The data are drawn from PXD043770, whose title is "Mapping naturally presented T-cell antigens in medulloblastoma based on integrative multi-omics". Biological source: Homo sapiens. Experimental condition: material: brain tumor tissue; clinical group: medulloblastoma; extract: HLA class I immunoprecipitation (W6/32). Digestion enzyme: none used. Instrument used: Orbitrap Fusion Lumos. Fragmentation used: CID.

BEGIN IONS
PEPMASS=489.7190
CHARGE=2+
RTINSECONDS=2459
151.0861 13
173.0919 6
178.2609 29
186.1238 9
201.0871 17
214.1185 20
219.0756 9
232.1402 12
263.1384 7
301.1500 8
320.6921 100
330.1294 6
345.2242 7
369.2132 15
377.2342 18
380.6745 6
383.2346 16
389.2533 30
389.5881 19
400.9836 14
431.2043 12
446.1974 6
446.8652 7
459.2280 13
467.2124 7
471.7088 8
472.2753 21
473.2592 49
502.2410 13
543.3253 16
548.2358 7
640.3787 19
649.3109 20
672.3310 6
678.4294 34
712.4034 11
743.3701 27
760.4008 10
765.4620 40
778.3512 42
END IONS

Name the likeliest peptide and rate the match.
* AEEFAHQF (confidence 99%)

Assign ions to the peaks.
{"y3": 431.2043, "y4": 502.2410, "y5": 649.3109, "y6": 778.3512, "b2": 201.0871, "b3": 330.1294, "b5": 548.2358, "y6-H2O²⁺": 380.6745, "a2": 173.0919}

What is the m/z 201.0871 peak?
The peak at m/z 201.0871 is the ion b2, which here means the first 2 residues (AE), charge 1+.

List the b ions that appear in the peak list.
b2, b3 and b5.

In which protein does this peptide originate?
Genetic suppressor element 1 (GSE1, Q14687), residues 1020 to 1027.

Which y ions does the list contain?
y3, y4, y5 and y6.